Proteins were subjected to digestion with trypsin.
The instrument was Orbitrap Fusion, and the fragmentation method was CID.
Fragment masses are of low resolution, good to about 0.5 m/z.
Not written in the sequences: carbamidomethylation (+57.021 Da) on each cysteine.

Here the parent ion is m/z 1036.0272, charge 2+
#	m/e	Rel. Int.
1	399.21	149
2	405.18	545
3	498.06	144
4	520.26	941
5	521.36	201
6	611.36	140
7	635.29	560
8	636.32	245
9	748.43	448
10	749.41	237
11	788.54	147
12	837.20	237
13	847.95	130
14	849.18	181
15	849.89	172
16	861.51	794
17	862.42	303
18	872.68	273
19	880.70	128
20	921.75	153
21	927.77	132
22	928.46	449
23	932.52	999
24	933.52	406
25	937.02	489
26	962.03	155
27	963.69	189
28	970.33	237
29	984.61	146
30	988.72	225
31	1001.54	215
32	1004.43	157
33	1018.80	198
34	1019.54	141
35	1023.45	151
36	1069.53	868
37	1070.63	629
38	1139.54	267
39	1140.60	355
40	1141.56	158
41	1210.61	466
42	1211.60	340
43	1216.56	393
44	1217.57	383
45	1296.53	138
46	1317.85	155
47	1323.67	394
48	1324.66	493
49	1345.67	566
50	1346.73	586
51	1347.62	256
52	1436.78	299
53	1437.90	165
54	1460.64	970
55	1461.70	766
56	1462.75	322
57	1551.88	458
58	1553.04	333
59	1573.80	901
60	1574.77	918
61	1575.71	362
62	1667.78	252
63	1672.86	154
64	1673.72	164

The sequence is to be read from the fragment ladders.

The uncharged mass of the precursor at m/z 1036.0272 (2+) is 2070.040 Da.

Beginning at water plus a proton (19.018), read the y ions from the C-terminus:
y 405.18: +386.16 = a stretch that the mass alone does not identify
y 520.26: +115.08 = D
y 635.29: +115.03 = D
y 748.43: +113.14 = L/I
y 861.51: +113.08 = L/I
y 932.52: +71.01 = A
y 1069.53: +137.01 = H
y 1216.56: +147.03 = F
y 1345.67: +129.11 = E
y 1460.64: +114.97 = D
y 1573.80: +113.16 = L/I
y 1672.86: +99.06 = V
MH+ - last y ion: 398.19 = a stretch that the mass alone does not identify

b series, reading in from the N-terminus, initial value a proton (1.007):
b 399.21: +398.20 = a stretch that the mass alone does not identify
b 611.36: +212.15 = a mass that would fit D + P, or L/I + V
b 1139.54: +528.18 = a stretch that the mass alone does not identify
b 1210.61: +71.07 = A
b 1323.67: +113.06 = L/I
b 1436.78: +113.11 = L/I
b 1551.88: +115.10 = D

These singly charged ions give only part of the sequence: {398.20}VLDEFHALLDD{386.16}. L stands for leucine or isoleucine, which have the same mass.

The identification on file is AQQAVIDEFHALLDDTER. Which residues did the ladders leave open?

The gap of 398.20 is AQQA, calculated 398.191.
The gap of 386.16 is TER, calculated 386.191.
Total: 2070.002 Da calculated, 2070.040 Da from the precursor.

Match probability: 99%
Matched peaks: 405.18 [y3]; 520.26 [y4]; 635.29 [y5]; 748.43 [y6]; 861.51 [y7]; 932.52 [y8]; 1069.53 [y9]; 1216.56 [y10]; 1345.67 [y11]; 1460.64 [y12]; 1573.80 [y13]; 1672.86 [y14]; 837.20 [y14++]; 872.68 [y15++]; 399.21 [b4]; 611.36 [b6]; 1139.54 [b10]; 1210.61 [b11]; 1323.67 [b12]; 1436.78 [b13]; 1551.88 [b14]; 521.36 [y4 isotope]; 636.32 [y5 isotope]; 749.41 [y6 isotope]; 862.42 [y7 isotope]; 933.52 [y8 isotope]; 1070.63 [y9 isotope]; 1211.60 [b11 isotope]; 1346.73 [y11 isotope]; 1437.90 [b13 isotope]; 1461.70 [y12 isotope]; 1553.04 [b14 isotope]; 1574.77 [y13 isotope]; 1673.72 [y14 isotope]